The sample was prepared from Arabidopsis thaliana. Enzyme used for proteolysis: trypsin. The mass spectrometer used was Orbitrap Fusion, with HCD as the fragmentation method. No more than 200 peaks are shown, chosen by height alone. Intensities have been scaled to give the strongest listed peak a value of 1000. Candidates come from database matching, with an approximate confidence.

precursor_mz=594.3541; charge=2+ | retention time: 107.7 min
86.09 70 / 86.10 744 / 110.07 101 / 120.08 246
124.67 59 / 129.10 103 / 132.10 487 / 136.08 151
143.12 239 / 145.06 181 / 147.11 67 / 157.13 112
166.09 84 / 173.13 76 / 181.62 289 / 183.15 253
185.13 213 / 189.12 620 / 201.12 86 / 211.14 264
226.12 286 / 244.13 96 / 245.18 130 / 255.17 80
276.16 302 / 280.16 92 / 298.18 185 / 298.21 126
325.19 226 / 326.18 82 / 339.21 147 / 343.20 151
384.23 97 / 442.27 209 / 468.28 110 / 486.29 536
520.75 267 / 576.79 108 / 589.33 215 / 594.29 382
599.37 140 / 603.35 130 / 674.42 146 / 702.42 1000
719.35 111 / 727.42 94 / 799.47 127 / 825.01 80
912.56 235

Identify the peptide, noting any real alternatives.
  KDVVFLPISGL 99%

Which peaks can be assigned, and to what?
imm L/I (86.10), imm F (120.08), y1 (132.10), SG internal (145.06), IS-28 internal (173.13), LP-28 internal (183.15), y2 (189.12), IS internal (201.12), LP internal (211.14), b2-18 (226.12), b2 (244.13), y3 (276.16), PIS-18 internal (280.16), PIS internal (298.18), b3-18 (325.19), b3 (343.20), b4 (442.27), y5-18 (468.28), y5 (486.29), b5 (589.33), y6 (599.37), a6 (674.42), b6 (702.42), b7 (799.47), b8 (912.56)

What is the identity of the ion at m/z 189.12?
The ion y2 gives the peak at m/z 189.12; it corresponds to the last 2 residues (GL), charge 1+.

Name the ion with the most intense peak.
m/z 702.42 is due to b6, that is, the first 6 residues (KDVVFL), charge 1+.

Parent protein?
T10O22.4 (Q9LM39), residues 319 to 329; the same sequence is also encoded elsewhere (other genes: 4).